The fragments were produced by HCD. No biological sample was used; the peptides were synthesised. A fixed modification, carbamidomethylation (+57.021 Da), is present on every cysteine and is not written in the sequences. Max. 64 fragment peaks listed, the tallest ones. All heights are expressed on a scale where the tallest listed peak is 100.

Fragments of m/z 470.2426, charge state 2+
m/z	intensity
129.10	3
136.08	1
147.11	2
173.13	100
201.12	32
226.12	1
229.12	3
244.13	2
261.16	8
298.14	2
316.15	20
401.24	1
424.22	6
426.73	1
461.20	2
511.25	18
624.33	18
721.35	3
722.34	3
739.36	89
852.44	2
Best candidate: SLDLSYNK
P(correct): 99%
Formula: C41H66N10O15 | Error: -0.3 ppm | Matched intensity: 99% | Observed mass: 938.471 Da
Explained peaks: a2 (173.13); y6 (739.36); b2 (201.12); b3 (316.15); y4 (511.25); y5 (624.33); y2 (261.16); y3 (424.22); internal LD (229.12); y6-H2O (721.35); y1-H2O (129.10); y6-NH3 (722.34); b3-H2O (298.14); y7 (852.44); y1 (147.11); y2-NH3 (244.13); y7 2+ (426.73); imm. Y (136.08)